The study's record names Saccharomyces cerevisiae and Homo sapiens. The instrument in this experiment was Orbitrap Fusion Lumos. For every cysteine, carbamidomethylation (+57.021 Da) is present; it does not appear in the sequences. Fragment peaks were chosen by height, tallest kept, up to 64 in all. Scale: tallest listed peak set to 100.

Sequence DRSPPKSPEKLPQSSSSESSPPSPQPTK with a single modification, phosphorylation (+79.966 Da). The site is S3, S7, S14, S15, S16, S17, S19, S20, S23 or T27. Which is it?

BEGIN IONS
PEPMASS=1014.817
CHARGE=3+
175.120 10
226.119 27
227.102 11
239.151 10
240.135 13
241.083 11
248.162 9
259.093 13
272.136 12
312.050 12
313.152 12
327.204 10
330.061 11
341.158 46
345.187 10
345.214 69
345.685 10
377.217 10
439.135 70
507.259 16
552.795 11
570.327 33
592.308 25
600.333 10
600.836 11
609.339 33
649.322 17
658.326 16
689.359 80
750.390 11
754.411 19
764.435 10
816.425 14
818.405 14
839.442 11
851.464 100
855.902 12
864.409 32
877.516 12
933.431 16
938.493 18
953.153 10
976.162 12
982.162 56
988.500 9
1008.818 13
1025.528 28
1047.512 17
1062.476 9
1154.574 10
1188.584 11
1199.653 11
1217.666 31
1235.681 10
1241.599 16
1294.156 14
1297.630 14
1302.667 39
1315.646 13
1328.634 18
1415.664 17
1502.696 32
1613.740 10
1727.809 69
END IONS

Localized to S3: DRS(ph)PPKSPEKLPQSSSSESSPPSPQPTK. ion(s): b3 at 439.135 and y25^2 at 1302.667 | fits: S3 | does not fit: S7. b3 at 439.135, y25^2 at 1302.667 and y17 at 1727.809 can be explained by S3 but not by S14. b3 at 439.135, y25^2 at 1302.667 and y17 at 1727.809 can be explained by S3 but not by S15.

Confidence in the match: 0.85
Also possible: DRSPPKS(ph)PEKLPQSSSSESSPPSPQPTK 0.15
Marked peaks for the leading candidate: 851.464 is y8; 439.135 is b3; 345.214 is y3; 1727.809 is y17; 982.162 is precursor-H3PO4^3; 341.158 is b3-H3PO4; 1302.667 is y25^2; 570.327 is y5; 609.339 is b11-H3PO4^2; 864.409 is y17^2; 1502.696 is y15; 1217.666 is b11-H3PO4; 1025.528 is y10; 226.119 is int PQ; 754.411 is y7; 1328.634 is y13; 938.493 is y9; 649.322 is b11-H2O^2; 1415.664 is y14; 1047.512 is b20-H3PO4^2; 507.259 is int PPSPQ; 1241.599 is y12; 658.326 is b11^2; 1294.156 is y25-NH3^2; 1297.630 is b11-H2O; 1315.646 is b11; 1008.818 is precursor-H2O^3; 313.152 is int PQS; 272.136 is b2; 855.902 is y17-NH3^2; 552.795 is b10-H3PO4^2; 750.390 is b7-H3PO4; 227.102 is int PE; 1154.574 is y11; 1613.740 is y16-NH3; 327.204 is y3-H2O; 248.162 is y2